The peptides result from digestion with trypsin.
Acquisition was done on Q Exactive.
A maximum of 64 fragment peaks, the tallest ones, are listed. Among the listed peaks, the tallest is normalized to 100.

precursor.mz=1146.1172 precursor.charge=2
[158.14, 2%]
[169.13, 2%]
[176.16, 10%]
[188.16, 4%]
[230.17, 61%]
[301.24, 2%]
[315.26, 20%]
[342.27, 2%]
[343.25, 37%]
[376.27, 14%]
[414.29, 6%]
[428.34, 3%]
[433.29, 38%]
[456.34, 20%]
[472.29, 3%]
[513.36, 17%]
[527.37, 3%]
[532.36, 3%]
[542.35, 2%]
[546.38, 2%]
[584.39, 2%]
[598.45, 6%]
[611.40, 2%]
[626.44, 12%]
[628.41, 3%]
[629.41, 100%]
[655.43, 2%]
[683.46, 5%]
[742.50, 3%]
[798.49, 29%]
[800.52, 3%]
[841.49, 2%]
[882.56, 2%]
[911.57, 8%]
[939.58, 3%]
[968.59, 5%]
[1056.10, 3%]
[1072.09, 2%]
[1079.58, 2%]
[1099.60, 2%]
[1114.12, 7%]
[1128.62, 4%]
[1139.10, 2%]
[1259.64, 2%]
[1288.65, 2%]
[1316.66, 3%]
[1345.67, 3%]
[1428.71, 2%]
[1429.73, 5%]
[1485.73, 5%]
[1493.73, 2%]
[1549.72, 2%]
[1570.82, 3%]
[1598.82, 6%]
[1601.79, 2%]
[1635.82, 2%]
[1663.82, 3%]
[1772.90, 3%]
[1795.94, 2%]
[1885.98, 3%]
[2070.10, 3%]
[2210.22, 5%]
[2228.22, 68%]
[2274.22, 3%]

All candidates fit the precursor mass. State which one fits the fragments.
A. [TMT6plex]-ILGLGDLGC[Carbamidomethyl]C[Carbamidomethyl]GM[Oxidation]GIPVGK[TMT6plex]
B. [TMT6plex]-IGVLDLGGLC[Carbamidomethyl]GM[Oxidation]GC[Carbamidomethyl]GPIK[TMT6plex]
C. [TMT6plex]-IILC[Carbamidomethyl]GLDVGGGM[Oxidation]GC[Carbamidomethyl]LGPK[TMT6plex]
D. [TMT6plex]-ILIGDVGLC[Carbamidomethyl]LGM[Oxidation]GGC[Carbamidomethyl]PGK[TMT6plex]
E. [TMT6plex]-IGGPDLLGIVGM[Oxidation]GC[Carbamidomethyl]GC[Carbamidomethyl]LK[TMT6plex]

Candidate A, [TMT6plex]-ILGLGDLGC[Carbamidomethyl]C[Carbamidomethyl]GM[Oxidation]GIPVGK[TMT6plex].

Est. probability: 99%
Ion assignments: {"629.41": "y4", "230.17": "whole tag", "433.29": "y2", "343.25": "b1", "798.49": "b6", "315.26": "a1", "456.34": "b2", "513.36": "b3", "376.27": "y1", "626.44": "b4", "911.57": "b7", "1114.12": "p-CH4SO++", "598.45": "a4", "1598.82": "b14-CH4SO", "683.46": "b5", "1485.73": "b13-CH4SO", "968.59": "b8", "1128.62": "b9", "1316.66": "y11-CH4SO", "532.36": "y3", "939.58": "y8-CH4SO", "742.50": "y5", "1345.67": "b11", "428.34": "a2", "611.40": "y4-H2O", "882.56": "y7-CH4SO", "1099.60": "y9-CH4SO", "1601.79": "y14-CH4SO", "1288.65": "b10", "1428.71": "b12-CH4SO", "1549.72": "b13", "1259.64": "y10-CH4SO", "1493.73": "y12"}